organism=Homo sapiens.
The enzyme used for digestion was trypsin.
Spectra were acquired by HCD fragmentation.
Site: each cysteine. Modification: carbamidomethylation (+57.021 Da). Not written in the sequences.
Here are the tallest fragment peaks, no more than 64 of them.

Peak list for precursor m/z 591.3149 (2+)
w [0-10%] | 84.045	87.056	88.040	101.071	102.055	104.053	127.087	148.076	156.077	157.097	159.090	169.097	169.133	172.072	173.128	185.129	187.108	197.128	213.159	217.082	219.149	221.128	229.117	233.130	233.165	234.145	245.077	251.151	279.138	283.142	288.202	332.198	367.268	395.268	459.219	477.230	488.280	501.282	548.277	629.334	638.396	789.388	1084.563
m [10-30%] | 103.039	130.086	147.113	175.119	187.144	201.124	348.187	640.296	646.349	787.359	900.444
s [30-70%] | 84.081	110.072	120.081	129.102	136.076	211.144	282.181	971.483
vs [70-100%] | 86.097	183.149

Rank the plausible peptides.
1) PLALFYENSK - high, 99%

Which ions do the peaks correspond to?
147.113 → y1
234.145 → y2
348.187 → y3
477.230 → y4
640.296 → y5
787.359 → y6
900.444 → y7
971.483 → y8
1084.563 → y9
211.144 → b2
282.181 → b3
395.268 → b4
129.102 → y1-H2O
130.086 → y1-NH3
459.219 → y4-H2O
183.149 → a2
367.268 → a4
185.129 → int(LA)
332.198 → int(ALF)
84.045 → Imm-E-H2O
84.081 → Imm-K-NH3
86.097 → Imm-L/I
87.056 → Imm-N
102.055 → Imm-E
120.081 → Imm-F
136.076 → Imm-Y

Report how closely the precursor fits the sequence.
The error is +2.0 ppm, given a calculated m/z of 591.3137.